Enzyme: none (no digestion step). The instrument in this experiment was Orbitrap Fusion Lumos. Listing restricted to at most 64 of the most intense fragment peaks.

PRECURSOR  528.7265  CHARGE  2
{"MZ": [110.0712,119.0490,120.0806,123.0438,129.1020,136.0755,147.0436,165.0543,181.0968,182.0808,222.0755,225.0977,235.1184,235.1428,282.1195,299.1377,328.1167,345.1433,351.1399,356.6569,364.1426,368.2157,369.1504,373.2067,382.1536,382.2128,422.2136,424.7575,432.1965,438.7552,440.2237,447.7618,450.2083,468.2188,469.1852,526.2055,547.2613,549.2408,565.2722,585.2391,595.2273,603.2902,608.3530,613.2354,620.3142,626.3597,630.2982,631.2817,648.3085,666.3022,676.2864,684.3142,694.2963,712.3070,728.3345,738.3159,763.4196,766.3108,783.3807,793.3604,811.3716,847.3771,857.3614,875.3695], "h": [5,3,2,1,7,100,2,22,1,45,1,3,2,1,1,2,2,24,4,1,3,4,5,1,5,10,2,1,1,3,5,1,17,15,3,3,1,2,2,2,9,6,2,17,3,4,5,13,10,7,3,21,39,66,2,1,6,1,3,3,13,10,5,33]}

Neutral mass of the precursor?
From (m/z − 1.00728) × 2 we get 1055.438 Da.

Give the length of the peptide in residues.
9 residues long.

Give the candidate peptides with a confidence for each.
M(ox)PHSGSVYY [99%]

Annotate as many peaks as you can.
136.0755 → immonium Y
712.3070 → b7
182.0808 → y1
694.2963 → b7-H2O
875.3695 → b8
345.1433 → y2
684.3142 → a7
613.2354 → b6
811.3716 → b8-CH4SO
648.3085 → b7-CH4SO
847.3771 → a8
595.2273 → b6-H2O
110.0712 → immonium H
857.3614 → b8-H2O
369.1504 → internal-HSGS
382.1536 → b3
526.2055 → b5
469.1852 → b4
364.1426 → b3-H2O
225.0977 → internal-HS
585.2391 → a6
565.2722 → internal-PHSGSV
549.2408 → b6-CH4SO
235.1184 → internal-PH
181.0968 → b2-CH4SO
356.6569 → b7 2+
282.1195 → internal-HSG

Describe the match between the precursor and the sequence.
With a calculated m/z of 528.7264, the error comes to +0.2 ppm.

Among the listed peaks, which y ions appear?
y1 and y2.

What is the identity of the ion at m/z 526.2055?
Identity of m/z 526.2055: b5 - the first 5 residues (MPHSG), charge 1+.